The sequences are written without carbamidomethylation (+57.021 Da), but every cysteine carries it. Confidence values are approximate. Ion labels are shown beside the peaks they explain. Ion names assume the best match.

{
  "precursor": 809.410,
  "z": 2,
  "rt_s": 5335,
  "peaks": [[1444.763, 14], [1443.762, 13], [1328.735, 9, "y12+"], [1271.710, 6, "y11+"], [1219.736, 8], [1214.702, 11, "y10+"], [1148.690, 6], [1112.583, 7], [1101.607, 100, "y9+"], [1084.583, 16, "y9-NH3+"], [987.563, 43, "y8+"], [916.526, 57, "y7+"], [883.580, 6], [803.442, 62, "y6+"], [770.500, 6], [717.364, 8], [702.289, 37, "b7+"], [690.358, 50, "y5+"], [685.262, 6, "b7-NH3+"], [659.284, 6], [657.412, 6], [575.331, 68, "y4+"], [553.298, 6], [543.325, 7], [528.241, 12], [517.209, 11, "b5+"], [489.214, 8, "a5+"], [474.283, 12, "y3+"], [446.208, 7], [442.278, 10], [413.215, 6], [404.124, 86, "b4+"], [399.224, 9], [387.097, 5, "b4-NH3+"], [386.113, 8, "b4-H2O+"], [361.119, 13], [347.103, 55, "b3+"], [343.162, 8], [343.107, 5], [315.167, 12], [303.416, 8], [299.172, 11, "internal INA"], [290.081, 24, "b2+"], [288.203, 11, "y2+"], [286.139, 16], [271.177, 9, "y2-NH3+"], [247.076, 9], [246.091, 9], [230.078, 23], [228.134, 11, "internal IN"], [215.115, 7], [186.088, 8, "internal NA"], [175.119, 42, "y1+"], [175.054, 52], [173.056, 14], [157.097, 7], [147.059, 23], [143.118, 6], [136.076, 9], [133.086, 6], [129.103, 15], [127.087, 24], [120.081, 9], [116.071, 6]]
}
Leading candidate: (fo)-M(ox)NGGINALLDTWIR
How sure: 85%
Could also be: another sequence or form (confidence 15%)
Modifications: formylation on the N-terminus and oxidation on M1 | Elemental formula: C70H112N20O22S | Monoisotopic mass: 1616.7981 Da | Intensity explained: 65% | Source protein: Nitrite oxidoreductase, alpha subunit (nxrA, A0A0S4KRS1) | Residues: 242-255 | Observed mass: 1616.805 Da

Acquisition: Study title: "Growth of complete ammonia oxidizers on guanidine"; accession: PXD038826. The analysed material came from Candidatus Nitrospira inopinata. Digested with trypsin. Acquisition details: instrument Q Exactive HF, fragmentation HCD.